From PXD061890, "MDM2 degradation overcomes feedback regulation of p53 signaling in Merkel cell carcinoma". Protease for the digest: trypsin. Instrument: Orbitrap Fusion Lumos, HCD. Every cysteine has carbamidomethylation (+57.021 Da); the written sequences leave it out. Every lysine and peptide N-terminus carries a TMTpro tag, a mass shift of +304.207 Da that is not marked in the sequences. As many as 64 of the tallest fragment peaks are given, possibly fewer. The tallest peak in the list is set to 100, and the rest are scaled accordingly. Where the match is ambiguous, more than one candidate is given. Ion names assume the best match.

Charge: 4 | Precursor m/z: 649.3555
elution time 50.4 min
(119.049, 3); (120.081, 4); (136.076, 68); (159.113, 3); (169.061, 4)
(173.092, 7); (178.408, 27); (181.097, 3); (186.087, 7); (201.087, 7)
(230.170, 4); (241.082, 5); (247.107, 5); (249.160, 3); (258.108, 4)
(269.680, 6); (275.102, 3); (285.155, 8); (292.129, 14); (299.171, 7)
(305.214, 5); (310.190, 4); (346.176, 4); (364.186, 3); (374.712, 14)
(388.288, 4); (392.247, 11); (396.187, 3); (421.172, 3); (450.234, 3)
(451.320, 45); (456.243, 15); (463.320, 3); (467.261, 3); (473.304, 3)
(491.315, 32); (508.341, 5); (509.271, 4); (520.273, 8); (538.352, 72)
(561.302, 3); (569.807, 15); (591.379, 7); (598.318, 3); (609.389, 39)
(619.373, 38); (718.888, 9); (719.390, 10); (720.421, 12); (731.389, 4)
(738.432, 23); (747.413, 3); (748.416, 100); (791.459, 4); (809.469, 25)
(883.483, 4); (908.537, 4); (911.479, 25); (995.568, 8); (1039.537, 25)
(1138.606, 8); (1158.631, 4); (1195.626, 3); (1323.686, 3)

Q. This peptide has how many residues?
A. It contains 18 residues.

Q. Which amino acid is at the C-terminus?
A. K, lysine.

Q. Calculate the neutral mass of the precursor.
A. 2593.393 Da, found by subtracting 1.00728 from the m/z and multiplying the difference by 4.

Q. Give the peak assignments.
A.
ion	m/z
imm. Y	136.076
AE-CO internal	173.092
GQ internal	186.087
AE internal	201.087
QE internal	258.108
y2²⁺	269.680
QVG internal	285.155
YQ internal	292.129
GQL internal	299.171
cleaved tag	305.214
LYS-H2O internal	346.176
LYS internal	364.186
b1	392.247
QEY internal	421.172
y1	451.320
a2	463.320
b2-H2O	473.304
b2	491.315
y2	538.352
a3	591.379
y3	609.389
b3	619.373
y4-H2O	720.421
b4-NH3	731.389
y4	738.432
b4	748.416
y5-H2O	791.459
y5	809.469
a5	883.483
y6	908.537
b5	911.479
y7	995.568
b6	1039.537
b7	1138.606
y8	1158.631
b8	1195.626
b9	1323.686

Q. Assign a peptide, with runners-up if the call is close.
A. SVQEYQVGQLYSVAEASK (almost certain)